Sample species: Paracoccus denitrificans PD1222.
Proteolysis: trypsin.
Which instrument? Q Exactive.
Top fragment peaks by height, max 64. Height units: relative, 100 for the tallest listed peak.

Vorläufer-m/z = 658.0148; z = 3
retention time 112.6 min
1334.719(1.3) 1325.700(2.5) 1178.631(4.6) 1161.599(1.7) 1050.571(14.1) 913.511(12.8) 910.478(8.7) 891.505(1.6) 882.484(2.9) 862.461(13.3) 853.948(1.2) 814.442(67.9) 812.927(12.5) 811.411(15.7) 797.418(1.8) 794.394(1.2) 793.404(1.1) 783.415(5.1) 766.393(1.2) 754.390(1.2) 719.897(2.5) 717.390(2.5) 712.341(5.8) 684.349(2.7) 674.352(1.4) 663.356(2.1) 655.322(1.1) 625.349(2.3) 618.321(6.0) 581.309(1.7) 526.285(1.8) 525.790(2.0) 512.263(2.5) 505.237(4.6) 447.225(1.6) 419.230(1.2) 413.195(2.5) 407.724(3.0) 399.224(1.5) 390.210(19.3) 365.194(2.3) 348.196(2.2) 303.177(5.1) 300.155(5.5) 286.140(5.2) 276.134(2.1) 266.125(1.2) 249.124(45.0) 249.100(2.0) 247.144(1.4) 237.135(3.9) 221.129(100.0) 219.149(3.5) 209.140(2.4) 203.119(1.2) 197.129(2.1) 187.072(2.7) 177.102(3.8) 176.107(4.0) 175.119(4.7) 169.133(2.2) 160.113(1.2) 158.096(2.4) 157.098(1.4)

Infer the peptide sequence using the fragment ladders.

Precursor (3+) at m/z 658.0148: neutral mass 1971.023 Da.

Series: y; read from: C-terminus; start: water plus a proton (19.018):
y1 175.119: +156.101 = R
y? 303.177: +128.058 = possibly Q, or A + G (order not shown)
y? 390.210: +87.033 = S
y? 505.237: +115.027 = D
y? 618.321: +113.084 = L/I
y? 717.390: +99.069 = V
y? 814.442: +97.052 = P
y? 913.511: +99.069 = V
y? 1050.571: +137.060 = H
y? 1178.631: +128.060 = Q
y? 1325.700: +147.069 = F
Difference between MH+ and the last y ion: 646.33 = residues not identified by this step

b series from the N-terminal end, starting value H+ (1.007):
b2 249.124: +248.117 = possibly F + T (order not shown)
b3 348.196: +99.072 = V

From b 348.196, y 1325.700 and the neutral mass: 299.14 = residues not identified by this step

Partial sequence: <gap 248.117>V<gap 299.14>FQHVPVLDS<gap 128.058>R. L is written for L/I.

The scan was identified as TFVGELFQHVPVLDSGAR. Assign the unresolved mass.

Gap 248.117 -> TF (248.116)
Gap 299.14 -> GEL (299.148)
Gap 128.058 -> GA (128.059)
Calculated mass 1971.021 Da; observed 1971.023 Da.

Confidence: 99%
Peak labels: [(221.129, "a2"), (814.442, "y8"), (249.124, "b2"), (390.210, "y4"), (1050.571, "y10"), (862.461, "y16++"), (913.511, "y9"), (812.927, "y15++"), (618.321, "y6"), (300.155, "internal GEL"), (286.140, "internal VGE"), (303.177, "y3"), (175.119, "y1"), (505.237, "y5"), (1178.631, "y11"), (237.135, "internal HV"), (219.149, "internal FV-CO"), (407.724, "y8++"), (187.072, "internal GE"), (717.390, "y7"), (719.897, "y13++"), (413.195, "internal FQH"), (512.263, "internal FQHV"), (1325.700, "y12"), (209.140, "internal HV-CO"), (365.194, "internal QHV"), (169.133, "internal VP-CO"), (348.196, "b3"), (197.129, "internal VP"), (663.356, "y12++"), (276.134, "internal FQ"), (525.790, "y10++"), (797.418, "y8-NH3"), (1161.599, "y11-NH3"), (581.309, "y11-NH3++"), (447.225, "internal GELF"), (399.224, "internal VGEL"), (157.098, "internal VG"), (247.144, "internal FV"), (266.125, "internal QH"), (853.948, "y16-NH3++")]